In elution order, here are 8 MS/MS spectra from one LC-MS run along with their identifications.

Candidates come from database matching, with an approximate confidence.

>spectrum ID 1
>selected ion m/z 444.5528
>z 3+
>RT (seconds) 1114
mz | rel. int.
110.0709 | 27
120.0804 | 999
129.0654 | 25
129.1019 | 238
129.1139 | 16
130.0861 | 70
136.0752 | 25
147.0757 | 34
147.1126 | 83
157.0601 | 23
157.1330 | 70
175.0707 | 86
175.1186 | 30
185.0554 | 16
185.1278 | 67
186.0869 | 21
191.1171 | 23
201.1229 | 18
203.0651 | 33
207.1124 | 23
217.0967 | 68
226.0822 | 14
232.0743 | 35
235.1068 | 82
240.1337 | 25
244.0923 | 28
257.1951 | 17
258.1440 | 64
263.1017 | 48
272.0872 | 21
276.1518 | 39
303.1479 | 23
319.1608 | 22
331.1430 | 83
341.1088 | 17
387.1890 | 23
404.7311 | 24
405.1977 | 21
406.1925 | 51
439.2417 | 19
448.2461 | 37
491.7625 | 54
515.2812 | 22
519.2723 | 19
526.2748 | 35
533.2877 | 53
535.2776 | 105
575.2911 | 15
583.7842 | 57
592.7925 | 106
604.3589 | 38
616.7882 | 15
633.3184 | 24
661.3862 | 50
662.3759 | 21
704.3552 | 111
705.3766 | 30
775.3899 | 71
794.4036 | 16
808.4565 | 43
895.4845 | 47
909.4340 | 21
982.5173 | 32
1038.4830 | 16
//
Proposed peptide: FDSSSFKKEEK 99%
Fragment ions: 120.0804: immonium F, 129.1019: y1-H2O, 130.0861: y1-NH3, 147.0757: int(SS-CO), 147.1126: y1, 157.0601: int(SS-H2O), 175.0707: int(SS), 185.0554: int(DS-H2O), 203.0651: int(DS), 235.1068: a2, 257.1951: int(KK), 258.1440: y2-H2O, 263.1017: b2, 276.1518: y2, 387.1890: y3-H2O, 404.7311: y6++, 405.1977: y3, 439.2417: y7-H2O++, 448.2461: y7++, 491.7625: y8++, 515.2812: y4-H2O, 526.2748: y9-H2O++, 533.2877: y4, 535.2776: y9++, 583.7842: y10-H2O++, 592.7925: y10++, 661.3862: y5, 808.4565: y6, 895.4845: y7, 982.5173: y8, 1038.4830: b9-H2O
Further peaks fit a co-eluting peptide: LAANISGDK (2+), giving 185.1278: b2, 319.1608: y3, 406.1925: y4, 519.2723: y5, 633.3184: y6, 704.3552: y7, 775.3899: y8

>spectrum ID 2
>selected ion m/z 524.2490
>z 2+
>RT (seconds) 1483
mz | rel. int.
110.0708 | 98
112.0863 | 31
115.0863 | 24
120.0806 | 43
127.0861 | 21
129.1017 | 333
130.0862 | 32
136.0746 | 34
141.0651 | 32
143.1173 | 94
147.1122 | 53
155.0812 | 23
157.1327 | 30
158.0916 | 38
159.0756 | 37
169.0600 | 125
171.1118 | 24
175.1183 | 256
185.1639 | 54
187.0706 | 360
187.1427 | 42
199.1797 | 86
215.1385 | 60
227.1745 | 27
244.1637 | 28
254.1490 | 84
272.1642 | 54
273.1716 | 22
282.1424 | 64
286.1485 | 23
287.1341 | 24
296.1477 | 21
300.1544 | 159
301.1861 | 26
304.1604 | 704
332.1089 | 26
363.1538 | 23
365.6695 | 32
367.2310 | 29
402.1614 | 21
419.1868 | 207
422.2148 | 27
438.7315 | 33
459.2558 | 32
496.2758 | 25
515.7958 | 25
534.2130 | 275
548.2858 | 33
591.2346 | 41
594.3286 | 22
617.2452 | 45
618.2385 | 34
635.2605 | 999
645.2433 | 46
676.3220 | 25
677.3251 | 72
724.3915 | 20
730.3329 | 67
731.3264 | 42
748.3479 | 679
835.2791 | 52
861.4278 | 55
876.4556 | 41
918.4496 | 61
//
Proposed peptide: EGLLTDDER 99%
Fragment ions: 112.0863: immonium R-NH3, 143.1173: int(GL-CO), 158.0916: y1-NH3, 159.0756: a2, 169.0600: b2-H2O, 171.1118: int(GL), 175.1183: y1, 187.0706: b2, 187.1427: int(LT-CO), 199.1797: int(LL-CO), 215.1385: int(LT), 227.1745: int(LL), 282.1424: b3-H2O, 286.1485: y2-H2O, 287.1341: y2-NH3, 300.1544: b3, 304.1604: y2, 332.1089: int(TDD), 365.6695: y6-H2O++, 402.1614: y3-NH3, 419.1868: y3, 422.2148: y7-H2O++, 496.2758: b5-H2O, 534.2130: y4, 617.2452: y5-H2O, 618.2385: y5-NH3, 635.2605: y5, 730.3329: y6-H2O, 748.3479: y6, 861.4278: y7, 918.4496: y8

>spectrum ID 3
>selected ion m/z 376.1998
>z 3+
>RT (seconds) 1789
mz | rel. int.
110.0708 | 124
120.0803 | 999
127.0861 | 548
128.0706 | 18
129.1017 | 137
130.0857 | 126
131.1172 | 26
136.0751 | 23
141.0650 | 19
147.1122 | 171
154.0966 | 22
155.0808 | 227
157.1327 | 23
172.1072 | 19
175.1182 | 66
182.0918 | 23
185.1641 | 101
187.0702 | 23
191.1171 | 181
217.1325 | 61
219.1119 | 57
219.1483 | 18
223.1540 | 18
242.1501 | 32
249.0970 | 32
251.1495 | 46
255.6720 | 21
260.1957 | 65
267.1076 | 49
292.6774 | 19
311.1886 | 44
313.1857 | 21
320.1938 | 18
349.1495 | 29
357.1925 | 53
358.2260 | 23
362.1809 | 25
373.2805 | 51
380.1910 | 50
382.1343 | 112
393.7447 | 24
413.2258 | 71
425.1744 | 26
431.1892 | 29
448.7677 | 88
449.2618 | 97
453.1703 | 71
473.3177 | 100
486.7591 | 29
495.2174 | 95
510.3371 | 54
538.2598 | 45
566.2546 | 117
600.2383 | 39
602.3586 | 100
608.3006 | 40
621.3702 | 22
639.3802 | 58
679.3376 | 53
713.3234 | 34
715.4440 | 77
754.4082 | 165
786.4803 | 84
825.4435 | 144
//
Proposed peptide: GPFADEHLLK 99%
Fragment ions: 110.0708: immonium H, 120.0803: immonium F, 127.0861: a2, 129.1017: y1-H2O, 130.0857: y1-NH3, 147.1122: y1, 155.0808: b2, 187.0702: int(AD), 191.1171: int(FA-CO), 219.1119: int(FA), 223.1540: int(HL-CO), 249.0970: int(EH-H2O), 251.1495: int(HL), 255.6720: y4++, 260.1957: y2, 267.1076: int(EH), 311.1886: y5-H2O++, 320.1938: y5++, 357.1925: y9+++, 362.1809: int(EHL-H2O), 373.2805: y3, 380.1910: int(EHL), 382.1343: int(DEH), 413.2258: y7++, 431.1892: int(PFAD), 453.1703: int(ADEH), 486.7591: y8++, 495.2174: int(DEHL), 510.3371: y4, 621.3702: y5-H2O, 639.3802: y5, 754.4082: y6, 825.4435: y7

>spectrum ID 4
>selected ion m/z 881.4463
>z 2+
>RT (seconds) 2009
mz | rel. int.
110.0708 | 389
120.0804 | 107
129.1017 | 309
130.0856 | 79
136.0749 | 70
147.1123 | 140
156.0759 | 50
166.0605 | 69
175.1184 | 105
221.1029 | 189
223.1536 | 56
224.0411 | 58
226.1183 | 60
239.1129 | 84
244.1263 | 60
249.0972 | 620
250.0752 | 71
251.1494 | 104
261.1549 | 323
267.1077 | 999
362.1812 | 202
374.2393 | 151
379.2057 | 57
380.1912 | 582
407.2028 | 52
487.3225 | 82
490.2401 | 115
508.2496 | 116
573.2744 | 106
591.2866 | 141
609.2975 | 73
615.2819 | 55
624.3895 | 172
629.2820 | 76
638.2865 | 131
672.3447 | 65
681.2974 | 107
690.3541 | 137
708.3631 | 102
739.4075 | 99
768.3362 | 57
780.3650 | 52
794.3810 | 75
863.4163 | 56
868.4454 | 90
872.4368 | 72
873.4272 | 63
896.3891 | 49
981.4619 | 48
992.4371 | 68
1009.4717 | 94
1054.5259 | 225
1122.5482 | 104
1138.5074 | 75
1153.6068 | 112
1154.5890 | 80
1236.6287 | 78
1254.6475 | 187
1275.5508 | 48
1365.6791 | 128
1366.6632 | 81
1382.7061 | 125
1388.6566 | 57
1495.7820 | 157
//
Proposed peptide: EHLQTVWEDHLINK 99%
Fragment ions: 110.0708: immonium H, 129.1017: y1-H2O, 130.0856: y1-NH3, 147.1123: y1, 223.1536: int(HL-CO), 239.1129: a2, 244.1263: y2-NH3, 249.0972: b2-H2O, 251.1494: int(HL), 261.1549: y2, 267.1077: b2, 362.1812: b3-H2O, 374.2393: y3, 379.2057: int(HLQ), 380.1912: b3, 487.3225: y4, 490.2401: b4-H2O, 508.2496: b4, 591.2866: b5-H2O, 609.2975: b5, 624.3895: y5, 629.2820: b10-H2O++, 638.2865: b10++, 690.3541: b6-H2O, 708.3631: b6, 739.4075: y6, 868.4454: y7, 872.4368: prec-H2O++, 1054.5259: y8, 1138.5074: b9, 1153.6068: y9, 1236.6287: y10-H2O, 1254.6475: y10, 1365.6791: y11-NH3, 1382.7061: y11, 1388.6566: b11, 1495.7820: y12

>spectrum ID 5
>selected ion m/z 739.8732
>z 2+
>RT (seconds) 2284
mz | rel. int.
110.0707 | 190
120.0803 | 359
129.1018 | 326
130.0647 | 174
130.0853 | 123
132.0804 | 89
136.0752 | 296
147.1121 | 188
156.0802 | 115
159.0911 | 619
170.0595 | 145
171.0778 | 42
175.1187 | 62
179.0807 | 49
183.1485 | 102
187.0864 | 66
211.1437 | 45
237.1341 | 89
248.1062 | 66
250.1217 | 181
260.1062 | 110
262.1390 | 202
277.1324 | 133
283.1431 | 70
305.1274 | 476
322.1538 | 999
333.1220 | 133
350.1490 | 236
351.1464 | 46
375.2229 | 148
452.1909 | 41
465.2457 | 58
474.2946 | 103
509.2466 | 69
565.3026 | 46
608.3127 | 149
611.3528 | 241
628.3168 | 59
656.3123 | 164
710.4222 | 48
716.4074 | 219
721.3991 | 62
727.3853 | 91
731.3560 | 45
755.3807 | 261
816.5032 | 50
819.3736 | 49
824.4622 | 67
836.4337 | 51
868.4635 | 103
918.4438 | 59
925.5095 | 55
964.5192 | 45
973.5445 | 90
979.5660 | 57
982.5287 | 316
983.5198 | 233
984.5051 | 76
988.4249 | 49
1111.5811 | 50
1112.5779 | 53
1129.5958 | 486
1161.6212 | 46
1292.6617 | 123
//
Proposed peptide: WYFGTNVHVIDK 99%
Fragment ions: 110.0707: immonium H, 120.0803: immonium F, 129.1018: y1-H2O, 130.0853: y1-NH3, 136.0752: immonium Y, 147.1121: y1, 159.0911: immonium W, 237.1341: int(VH), 262.1390: y2, 322.1538: a2, 350.1490: b2, 375.2229: y3, 465.2457: int(HVID), 474.2946: y4, 565.3026: y10++, 611.3528: y5, 710.4222: y6, 731.3560: prec-NH3++, 824.4622: y7, 925.5095: y8, 964.5192: y9-H2O, 982.5287: y9, 988.4249: b8-NH3, 1111.5811: y10-H2O, 1112.5779: y10-NH3, 1129.5958: y10, 1292.6617: y11

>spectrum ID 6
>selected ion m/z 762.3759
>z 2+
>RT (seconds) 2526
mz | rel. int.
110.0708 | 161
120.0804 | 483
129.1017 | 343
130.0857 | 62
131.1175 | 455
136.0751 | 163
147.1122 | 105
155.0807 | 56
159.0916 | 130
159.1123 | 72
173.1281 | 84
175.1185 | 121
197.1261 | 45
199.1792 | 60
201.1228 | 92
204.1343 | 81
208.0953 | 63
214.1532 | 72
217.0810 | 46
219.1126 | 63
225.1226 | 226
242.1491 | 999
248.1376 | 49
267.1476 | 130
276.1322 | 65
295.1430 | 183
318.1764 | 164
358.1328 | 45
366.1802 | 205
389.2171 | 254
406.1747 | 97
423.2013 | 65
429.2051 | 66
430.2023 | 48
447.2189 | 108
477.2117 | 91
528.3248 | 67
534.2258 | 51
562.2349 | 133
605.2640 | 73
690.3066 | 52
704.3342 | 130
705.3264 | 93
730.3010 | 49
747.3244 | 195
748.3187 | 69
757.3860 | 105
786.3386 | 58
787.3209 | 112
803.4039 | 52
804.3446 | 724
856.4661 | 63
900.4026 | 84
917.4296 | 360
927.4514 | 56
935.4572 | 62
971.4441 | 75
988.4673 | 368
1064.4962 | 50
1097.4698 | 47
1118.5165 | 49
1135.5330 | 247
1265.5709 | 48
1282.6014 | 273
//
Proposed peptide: LQFFALGGQDENGK 99%
Fragment ions: 120.0804: immonium F, 129.1017: y1-H2O, 130.0857: y1-NH3, 147.1122: y1, 204.1343: y2, 214.1532: a2, 219.1126: int(FA), 225.1226: b2-NH3, 242.1491: b2, 248.1376: int(QF-CO), 267.1476: int(FF-CO), 276.1322: int(QF), 295.1430: int(FF), 318.1764: y3, 358.1328: int(GGQD), 366.1802: int(FFA), 389.2171: b3, 423.2013: int(QFF), 429.2051: y4-H2O, 447.2189: y4, 690.3066: y6, 730.3010: y7-NH3, 747.3244: y7, 786.3386: y8-H2O, 787.3209: y8-NH3, 804.3446: y8, 900.4026: y9-NH3, 917.4296: y9, 971.4441: y10-NH3, 988.4673: y10, 1118.5165: y11-NH3, 1135.5330: y11, 1265.5709: y12-NH3, 1282.6014: y12

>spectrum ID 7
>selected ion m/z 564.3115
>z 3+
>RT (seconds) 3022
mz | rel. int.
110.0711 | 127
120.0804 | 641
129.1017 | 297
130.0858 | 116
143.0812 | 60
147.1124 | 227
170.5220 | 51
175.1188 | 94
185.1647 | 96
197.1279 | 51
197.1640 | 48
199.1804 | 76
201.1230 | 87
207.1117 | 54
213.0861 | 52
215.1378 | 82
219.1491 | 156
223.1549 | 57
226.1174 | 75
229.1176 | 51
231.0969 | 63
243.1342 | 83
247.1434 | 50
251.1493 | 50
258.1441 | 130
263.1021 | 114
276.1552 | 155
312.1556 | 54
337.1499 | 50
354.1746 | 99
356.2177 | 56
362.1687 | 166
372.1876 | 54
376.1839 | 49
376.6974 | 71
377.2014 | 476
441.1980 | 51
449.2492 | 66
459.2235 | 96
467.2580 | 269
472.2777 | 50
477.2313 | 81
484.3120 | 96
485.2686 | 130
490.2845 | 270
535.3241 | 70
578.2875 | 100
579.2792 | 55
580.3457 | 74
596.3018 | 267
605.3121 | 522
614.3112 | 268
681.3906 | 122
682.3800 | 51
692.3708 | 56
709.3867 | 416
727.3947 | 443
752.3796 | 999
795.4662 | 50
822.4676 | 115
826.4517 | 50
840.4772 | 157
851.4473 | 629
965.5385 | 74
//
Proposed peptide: ENKIELIVFDITEK 99%
Fragment ions: 120.0804: immonium F, 129.1017: y1-H2O, 130.0858: y1-NH3, 147.1124: y1, 197.1279: int(IT-H2O), 201.1230: int(DI-CO), 213.0861: int(TE-H2O), 215.1378: int(IT), 219.1491: int(VF-CO), 229.1176: int(DI), 231.0969: int(TE), 243.1342: int(IE), 247.1434: int(VF), 258.1441: y2-H2O, 263.1021: int(FD), 276.1552: y2, 354.1746: b3-H2O, 356.2177: int(IEL), 362.1687: int(VFD), 372.1876: b3, 376.1839: int(FDI), 376.6974: y6++, 377.2014: y3, 467.2580: b4-H2O, 472.2777: y4-H2O, 477.2313: int(FDIT), 484.3120: int(KIEL), 485.2686: b4, 490.2845: y4, 596.3018: b5-H2O, 605.3121: y5, 614.3112: b5, 709.3867: b6-H2O, 727.3947: b6, 752.3796: y6, 822.4676: b7-H2O, 840.4772: b7, 851.4473: y7

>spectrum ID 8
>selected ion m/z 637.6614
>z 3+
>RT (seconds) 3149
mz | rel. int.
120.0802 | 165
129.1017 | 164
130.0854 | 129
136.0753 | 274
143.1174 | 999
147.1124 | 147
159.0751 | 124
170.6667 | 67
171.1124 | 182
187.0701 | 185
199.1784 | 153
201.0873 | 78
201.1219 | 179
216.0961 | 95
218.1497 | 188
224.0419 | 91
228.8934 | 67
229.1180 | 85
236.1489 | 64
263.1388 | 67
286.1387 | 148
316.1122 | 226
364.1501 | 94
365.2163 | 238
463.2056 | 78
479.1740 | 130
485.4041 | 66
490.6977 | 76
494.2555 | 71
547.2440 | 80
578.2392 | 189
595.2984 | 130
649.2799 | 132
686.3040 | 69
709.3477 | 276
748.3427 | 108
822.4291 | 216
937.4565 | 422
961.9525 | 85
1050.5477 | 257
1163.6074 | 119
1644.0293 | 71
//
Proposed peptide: GIDAEYVLIDINTEFAK 99%
Fragment ions: 120.0802: immonium F, 129.1017: y1-H2O, 130.0854: y1-NH3, 136.0753: immonium Y, 143.1174: a2, 147.1124: y1, 159.0751: int(DA-CO), 171.1124: b2, 187.0701: int(DA), 201.0873: int(AE), 201.1219: y2-NH3, 216.0961: int(NT), 218.1497: y2, 229.1180: int(ID), 263.1388: int(YV), 286.1387: b3, 316.1122: int(DAE), 364.1501: int(AEY), 365.2163: y3, 479.1740: int(DAEY), 494.2555: y4, 595.2984: y5, 649.2799: b6, 709.3477: y6, 748.3427: b7, 822.4291: y7, 937.4565: y8, 1050.5477: y9, 1163.6074: y10

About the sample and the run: The digesting enzyme was trypsin. Instrument: Orbitrap Exploris 480; fragmentation: HCD.